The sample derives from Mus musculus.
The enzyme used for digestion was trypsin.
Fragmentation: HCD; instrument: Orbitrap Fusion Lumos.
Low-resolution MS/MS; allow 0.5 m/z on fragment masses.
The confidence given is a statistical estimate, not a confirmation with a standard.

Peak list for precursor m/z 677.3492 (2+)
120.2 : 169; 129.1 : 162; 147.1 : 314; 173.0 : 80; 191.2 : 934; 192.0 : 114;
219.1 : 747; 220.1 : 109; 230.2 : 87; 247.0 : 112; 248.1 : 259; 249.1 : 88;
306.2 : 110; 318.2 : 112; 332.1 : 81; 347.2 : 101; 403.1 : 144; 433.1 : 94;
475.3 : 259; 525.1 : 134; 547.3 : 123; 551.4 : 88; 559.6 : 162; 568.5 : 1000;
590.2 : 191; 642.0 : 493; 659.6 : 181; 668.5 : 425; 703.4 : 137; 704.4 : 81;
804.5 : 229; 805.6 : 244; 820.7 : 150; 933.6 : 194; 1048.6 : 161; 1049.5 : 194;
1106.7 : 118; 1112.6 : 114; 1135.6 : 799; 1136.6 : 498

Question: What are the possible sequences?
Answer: {"AFSDETLDKVTK": "99%"}

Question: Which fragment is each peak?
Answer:
568.5 → y10²⁺
191.2 → a2
1135.6 → y10
219.1 → b2
1136.6 → y10 iso1
642.0 → y11²⁺
668.5 → prec-H2O²⁺
147.1 → y1
475.3 → y4
248.1 → y2
804.5 → y7
933.6 → y8
120.2 → Imm-F
129.1 → y1-H2O
1048.6 → y9
403.1 → b4-H2O
703.4 → y6
525.1 → y9²⁺
1106.7 → b10
306.2 → b3
347.2 → y3
230.2 → y2-H2O
704.4 → y6 iso1